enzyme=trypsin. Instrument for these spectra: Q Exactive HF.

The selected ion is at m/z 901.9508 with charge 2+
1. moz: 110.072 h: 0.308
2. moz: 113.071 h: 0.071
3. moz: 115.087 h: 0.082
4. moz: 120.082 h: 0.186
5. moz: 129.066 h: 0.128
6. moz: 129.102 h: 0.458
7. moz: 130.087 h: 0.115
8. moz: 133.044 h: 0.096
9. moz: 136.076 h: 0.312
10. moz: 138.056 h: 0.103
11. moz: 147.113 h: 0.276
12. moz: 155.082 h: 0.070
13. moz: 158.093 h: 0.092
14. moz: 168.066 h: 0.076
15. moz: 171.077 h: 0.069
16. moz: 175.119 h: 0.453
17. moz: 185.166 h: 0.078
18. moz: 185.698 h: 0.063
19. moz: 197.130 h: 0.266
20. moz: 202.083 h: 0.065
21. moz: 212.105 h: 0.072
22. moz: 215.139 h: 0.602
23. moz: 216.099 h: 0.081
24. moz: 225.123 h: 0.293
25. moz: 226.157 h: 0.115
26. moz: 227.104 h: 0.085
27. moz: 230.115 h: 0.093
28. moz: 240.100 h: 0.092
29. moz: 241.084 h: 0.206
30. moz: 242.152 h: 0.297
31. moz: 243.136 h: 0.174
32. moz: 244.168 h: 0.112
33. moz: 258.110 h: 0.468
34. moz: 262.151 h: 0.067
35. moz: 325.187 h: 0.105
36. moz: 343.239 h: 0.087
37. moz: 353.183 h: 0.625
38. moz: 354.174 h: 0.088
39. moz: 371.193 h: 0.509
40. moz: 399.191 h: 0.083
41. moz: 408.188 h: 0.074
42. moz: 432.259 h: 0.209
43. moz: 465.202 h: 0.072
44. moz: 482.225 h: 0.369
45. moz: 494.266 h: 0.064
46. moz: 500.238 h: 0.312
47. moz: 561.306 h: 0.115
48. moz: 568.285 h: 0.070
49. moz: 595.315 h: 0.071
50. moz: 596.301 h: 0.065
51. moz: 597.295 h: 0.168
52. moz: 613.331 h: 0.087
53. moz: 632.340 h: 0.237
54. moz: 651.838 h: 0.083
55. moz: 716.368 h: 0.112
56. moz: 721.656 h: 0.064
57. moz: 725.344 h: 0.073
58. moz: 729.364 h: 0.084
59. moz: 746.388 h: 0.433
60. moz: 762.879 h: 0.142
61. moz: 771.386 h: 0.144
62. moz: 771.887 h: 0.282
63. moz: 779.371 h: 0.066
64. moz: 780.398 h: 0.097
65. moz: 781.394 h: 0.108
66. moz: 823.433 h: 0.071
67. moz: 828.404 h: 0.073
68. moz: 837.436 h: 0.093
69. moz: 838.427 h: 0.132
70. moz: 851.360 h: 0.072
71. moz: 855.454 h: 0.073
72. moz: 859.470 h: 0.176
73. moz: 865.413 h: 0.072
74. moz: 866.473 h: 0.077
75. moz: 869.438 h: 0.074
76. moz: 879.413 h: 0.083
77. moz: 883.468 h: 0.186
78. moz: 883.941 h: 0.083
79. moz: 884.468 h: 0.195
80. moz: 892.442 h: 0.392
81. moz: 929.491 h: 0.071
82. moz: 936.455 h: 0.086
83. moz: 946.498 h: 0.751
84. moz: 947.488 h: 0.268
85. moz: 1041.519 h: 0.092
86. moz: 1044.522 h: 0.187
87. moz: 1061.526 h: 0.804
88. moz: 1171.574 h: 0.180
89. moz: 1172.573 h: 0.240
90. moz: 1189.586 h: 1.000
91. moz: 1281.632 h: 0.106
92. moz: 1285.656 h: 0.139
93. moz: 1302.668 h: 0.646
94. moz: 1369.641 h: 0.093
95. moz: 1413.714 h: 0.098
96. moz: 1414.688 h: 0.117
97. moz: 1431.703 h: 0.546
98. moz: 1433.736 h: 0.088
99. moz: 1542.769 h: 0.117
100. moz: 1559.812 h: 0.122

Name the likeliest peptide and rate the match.
1) ENQKLEASRDELQSR, probability 95%

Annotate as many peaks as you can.
158.093 y1-NH3+ | 175.119 y1+ | 216.099 a2+ | 262.151 y2+ | 500.238 b4+ | 595.315 b5-H2O+ | 596.301 b5-NH3+ | 613.331 b5+ | 632.340 y5+ | 716.368 y12++ | 725.344 b6-NH3+ | 729.364 y6-H2O+ | 762.879 b13-NH3++ | 771.386 b13++ | 771.887 y13-NH3++ | 780.398 y13++ | 837.436 y14++ | 1044.522 y9-NH3+ | 1061.526 y9+ | 1171.574 b10+ | 1172.573 y10-H2O+ | 1285.656 y11-H2O+ | 1413.714 b12+ | 1542.769 y13-NH3+ | 1559.812 y13+
Likely co-fragmented peptide: ELQELQDSLNAEREK, 2+, precursor 901.45. Ions: 147.113 y1+ | 243.136 b2+ | 371.193 b3+ | 432.259 y3+ | 859.470 y7+ | 946.498 y8+ | 1189.586 y10+ | 1302.668 y11+ | 1431.703 y12+